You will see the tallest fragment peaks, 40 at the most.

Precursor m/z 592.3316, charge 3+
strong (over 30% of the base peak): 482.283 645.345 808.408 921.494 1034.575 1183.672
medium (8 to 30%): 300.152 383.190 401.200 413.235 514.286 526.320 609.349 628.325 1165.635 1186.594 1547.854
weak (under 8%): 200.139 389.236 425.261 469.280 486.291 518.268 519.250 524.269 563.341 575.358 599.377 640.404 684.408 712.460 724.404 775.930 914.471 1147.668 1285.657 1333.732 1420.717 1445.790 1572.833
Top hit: NITLADILLYYGLHR
Reliability: 99%
PTMs: none
Precursor error: -2.7 ppm
Bond coverage: 9 of 14
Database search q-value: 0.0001
Protein: Eukaryotic translation elongation factor 1 epsilon-1 (Eef1e1, Q9D1M4)
Protein positions: 112-126
Protein's organism: Mus musculus
Specificity: one end was not made by the enzyme
Residues whose order the peaks leave open: N1-I2, T3-L4, A5-D6, L13-R15
What each peak is: 200.139 (a2); 300.152 (int LAD); 401.200 (int TLAD); 413.235 (int LADI); 425.261 (y3); 482.283 (y4); 628.325 (b6); 645.345 (y5); 808.408 (y6); 921.494 (y7); 1034.575 (y8); 1147.668 (y9); 1333.732 (y11); 1445.790 (b13-H2O); 1547.854 (y13)

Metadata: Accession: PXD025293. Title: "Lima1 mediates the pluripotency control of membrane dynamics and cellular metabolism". Sample origin: Mus musculus. Recorded for this sample: treatment: proximity-dependent biotinylation of Lima1 interactors; extract: anti-biotin antibody enrichment of biotinylated peptides. The protease here was trypsin. Acquisition was done on timsTOF Pro. Note that fragments of known charge are reported as if singly charged.